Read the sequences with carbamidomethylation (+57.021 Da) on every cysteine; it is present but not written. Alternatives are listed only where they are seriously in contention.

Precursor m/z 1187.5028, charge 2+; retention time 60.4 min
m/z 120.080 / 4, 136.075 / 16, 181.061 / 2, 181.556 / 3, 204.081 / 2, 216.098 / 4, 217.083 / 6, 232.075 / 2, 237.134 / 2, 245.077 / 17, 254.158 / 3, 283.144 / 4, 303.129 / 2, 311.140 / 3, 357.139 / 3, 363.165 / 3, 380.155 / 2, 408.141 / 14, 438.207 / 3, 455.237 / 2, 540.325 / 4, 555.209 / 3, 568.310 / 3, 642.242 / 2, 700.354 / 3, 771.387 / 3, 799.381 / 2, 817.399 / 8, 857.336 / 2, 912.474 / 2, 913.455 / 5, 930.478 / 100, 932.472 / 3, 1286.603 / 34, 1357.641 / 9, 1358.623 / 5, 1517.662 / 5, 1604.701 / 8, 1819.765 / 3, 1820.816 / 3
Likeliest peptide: DEYFSQSCAPGSDPRSNLCAL (near certain)
Mods: only the fixed ones; Molecular formula: C98H148N28O37S2; Calculated monoisotopic mass: 2373.0002 Da; Error: -3.8 ppm; Bonds covered: 10 of 20; Species: Homo sapiens; Order taken from the database: D1-E2, P10-D13, P14-L18, C19-L21
Fragment assignments:
* 120.080 = imm. F
* 136.075 = imm. Y
* 204.081 = int(CA-CO)
* 216.098 = int(SQ)
* 217.083 = a2
* 232.075 = int(CA)
* 245.077 = b2
* 254.158 = int(PR)
* 283.144 = int(YF-CO)
* 303.129 = int(SQS)
* 311.140 = int(YF)
* 357.139 = int(PGSD)
* 363.165 = y3
* 408.141 = b3
* 455.237 = int(PRSN)
* 555.209 = b4
* 642.242 = b5
* 857.336 = b7
* 912.474 = y8-H2O
* 913.455 = y8-NH3
* 930.478 = y8
* 1286.603 = y12
* 1357.641 = y13
* 1517.662 = y14
* 1604.701 = y15

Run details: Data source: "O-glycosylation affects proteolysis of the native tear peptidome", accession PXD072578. The material is from Homo sapiens. Recorded for this sample: material: tear fluid; extract: endogenous peptides (10 kDa filtrate). The spectra come from peptides that were not subjected to protease digestion. The instrument was Orbitrap Eclipse, and the fragmentation method was HCD.